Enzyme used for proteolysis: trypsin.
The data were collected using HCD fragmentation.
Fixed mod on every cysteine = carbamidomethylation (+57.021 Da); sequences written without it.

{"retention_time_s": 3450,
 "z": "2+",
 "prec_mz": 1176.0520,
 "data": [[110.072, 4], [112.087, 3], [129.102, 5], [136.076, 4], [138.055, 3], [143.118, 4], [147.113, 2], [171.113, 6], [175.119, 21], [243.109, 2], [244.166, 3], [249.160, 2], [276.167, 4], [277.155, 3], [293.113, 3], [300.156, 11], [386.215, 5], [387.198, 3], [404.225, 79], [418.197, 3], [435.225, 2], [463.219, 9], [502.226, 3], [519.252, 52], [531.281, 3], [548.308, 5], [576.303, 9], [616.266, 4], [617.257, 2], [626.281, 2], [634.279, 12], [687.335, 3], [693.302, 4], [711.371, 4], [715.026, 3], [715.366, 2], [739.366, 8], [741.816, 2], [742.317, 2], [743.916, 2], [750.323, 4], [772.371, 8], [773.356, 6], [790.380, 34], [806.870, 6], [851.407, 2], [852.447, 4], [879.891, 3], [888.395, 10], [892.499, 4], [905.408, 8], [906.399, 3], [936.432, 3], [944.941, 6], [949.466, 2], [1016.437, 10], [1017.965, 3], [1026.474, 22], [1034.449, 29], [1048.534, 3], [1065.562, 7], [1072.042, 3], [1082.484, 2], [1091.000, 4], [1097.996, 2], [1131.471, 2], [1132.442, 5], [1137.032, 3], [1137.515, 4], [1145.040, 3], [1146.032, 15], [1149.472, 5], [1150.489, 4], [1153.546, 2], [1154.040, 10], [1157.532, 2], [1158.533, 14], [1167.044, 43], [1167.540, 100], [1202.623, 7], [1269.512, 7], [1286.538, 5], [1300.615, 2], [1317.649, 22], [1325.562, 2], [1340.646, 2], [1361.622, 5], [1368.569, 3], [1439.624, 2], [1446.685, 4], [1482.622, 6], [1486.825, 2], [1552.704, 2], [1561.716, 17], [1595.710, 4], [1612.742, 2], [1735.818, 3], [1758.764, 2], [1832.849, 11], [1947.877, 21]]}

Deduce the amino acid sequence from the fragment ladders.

Taking the precursor at m/z 1176.0520 with its charge of 2+, we get a neutral mass of 2350.089 Da.

The y series is read from the C-terminus and starts from water plus a proton (19.018):
y1 175.119: +156.101 = R
y2 276.167: +101.048 = T
y3 404.225: +128.058 = Q
y4 519.252: +115.027 = D
y5 634.279: +115.027 = D
y6 790.380: +156.101 = R
y7 905.408: +115.028 = D
y8 1034.449: +129.041 = E
y9 1149.472: +115.023 = D
y10 1286.538: +137.066 = H
y 1612.742: +326.204 = residues left unassigned
Final y -> MH+: 738.35 = residues left unassigned

b ions: N-terminus first, starting mass one proton (1.007):
b2 171.113: +170.106 = a gap that fits A + V, or G + L/I (order open)
b3 300.156: +129.043 = E
b4 463.219: +163.063 = Y
b5 576.303: +113.084 = L/I
b6 739.366: +163.063 = Y
b7 852.447: +113.081 = L/I
b9 1065.562: +213.115 = a gap that fits G + R, or N + V (order open)
b10 1202.623: +137.061 = H
b11 1317.649: +115.026 = D
b12 1446.685: +129.036 = E
b13 1561.716: +115.031 = D
b15 1832.849: +271.133 = a gap that fits D + R (order open)
b16 1947.877: +115.028 = D
From the last b ion to the whole peptide (MH+, less water): 385.21 = residues left unassigned

So far the sequence reads [gap 170.106]EYLYL[gap 213.115]HDEDRDDQTR, with masses in place of the unread parts. Mass does not tell L from I, so L stands for either.

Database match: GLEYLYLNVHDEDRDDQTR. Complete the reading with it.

170.106: GL, 170.106 by calculation
213.115: NV, 213.111 by calculation
Whole peptide: calculated 2350.083 Da, measured 2350.089.

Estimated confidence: 99%
Fragment matches: 110.072 is Imm-H | 112.087 is Imm-R-NH3 | 136.076 is Imm-Y | 143.118 is a2+ | 171.113 is b2+ | 175.119 is y1+ | 249.160 is int. YL-CO | 276.167 is y2+ | 277.155 is int. YL | 293.113 is int. EY | 300.156 is b3+ | 386.215 is y3-H2O+ | 387.198 is y3-NH3+ | 404.225 is y3+ | 435.225 is a4+ | 463.219 is b4+ | 502.226 is y4-NH3+ | 519.252 is y4+ | 548.308 is a5+ | 576.303 is b5+ | 616.266 is y5-H2O+ | 617.257 is y5-NH3+ | 634.279 is y5+ | 693.302 is y11++ | 711.371 is a6+ | 739.366 is b6+ | 741.816 is y12-NH3++ | 742.317 is y12-NH3++ isotope | 750.323 is y12++ | 772.371 is y6-H2O+ | 773.356 is y6-NH3+ | 790.380 is y6+ | 806.870 is y13++ | 852.447 is b7+ | 879.891 is y14-NH3++ | 888.395 is y14++ | 905.408 is y7+ | 936.432 is y15-NH3++ | 944.941 is y15++ | 949.466 is b8-NH3+ | 1016.437 is y8-H2O+ | 1017.965 is y16-NH3++ | 1026.474 is y16++ | 1034.449 is y8+ | 1048.534 is b9-NH3+ | 1065.562 is b9+ | 1082.484 is y17-NH3++ | 1091.000 is y17++ | 1131.471 is y9-H2O+ | 1132.442 is y9-NH3+ | 1149.472 is y9+ | 1167.044 is p-H2O++ | 1167.540 is p-NH3++ | 1202.623 is b10+ | 1269.512 is y10-NH3+ | 1286.538 is y10+ | 1300.615 is b11-NH3+ | 1317.649 is b11+ | 1368.569 is y11-NH3+ | 1446.685 is b12+ | 1482.622 is y12-NH3+ | 1561.716 is b13+ | 1595.710 is y13-NH3+ | 1612.742 is y13+ | 1758.764 is y14-NH3+ | 1832.849 is b15+ | 1947.877 is b16+